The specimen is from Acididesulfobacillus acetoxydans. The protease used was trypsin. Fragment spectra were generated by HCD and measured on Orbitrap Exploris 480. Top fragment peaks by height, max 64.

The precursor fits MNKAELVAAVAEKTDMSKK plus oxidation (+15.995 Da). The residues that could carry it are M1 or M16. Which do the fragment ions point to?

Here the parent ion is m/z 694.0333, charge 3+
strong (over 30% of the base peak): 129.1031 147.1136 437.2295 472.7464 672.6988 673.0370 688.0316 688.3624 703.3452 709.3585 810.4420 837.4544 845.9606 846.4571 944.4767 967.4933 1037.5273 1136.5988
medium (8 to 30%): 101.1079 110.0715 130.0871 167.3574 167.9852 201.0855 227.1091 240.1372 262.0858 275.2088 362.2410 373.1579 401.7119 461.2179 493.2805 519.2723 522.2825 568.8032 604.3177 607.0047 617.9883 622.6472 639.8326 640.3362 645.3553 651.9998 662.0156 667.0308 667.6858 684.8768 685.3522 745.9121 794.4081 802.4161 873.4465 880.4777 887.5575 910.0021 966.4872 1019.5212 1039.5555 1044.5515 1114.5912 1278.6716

y15^2 at 810.4420, b9 at 944.4767 and y9 at 1037.5273 will fit M1 but will not fit M16. So it is M1: M[Oxidation]NKAELVAAVAEKTDMSKK.

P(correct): 99%
Annotated peaks: imm K at 101.1079, y1-H2O at 129.1031, y1-NH3 at 130.0871, y1 at 147.1136, internal AE at 201.0855, b2 at 262.0858, y2 at 275.2088, y3 at 362.2410, b3-NH3 at 373.1579, b7^2 at 401.7119, b8^2 at 437.2295, b4 at 461.2179, b9^2 at 472.7464, y4 at 493.2805, y9^2 at 519.2723, b10^2 at 522.2825, y10^2 at 568.8032, y11^2 at 604.3177, y17^3 at 607.0047, y12^2 at 639.8326, parent-CH4SO^3 at 672.6988, parent-CH4SO^3+i at 673.0370, parent-H2O^3 at 688.0316, parent-NH3^3 at 688.3624, b6 at 703.3452, y6 at 709.3585, y14^2 at 745.9121, b15^2 at 794.4081, b7 at 802.4161, y15^2 at 810.4420, y7 at 837.4544, y16^2 at 845.9606, y16^2+i at 846.4571, b8 at 873.4465, y17^2 at 910.0021, b9 at 944.4767, y8 at 966.4872, b18^2 at 967.4933, y9-H2O at 1019.5212, y9 at 1037.5273, b11 at 1114.5912, y10 at 1136.5988, y12 at 1278.6716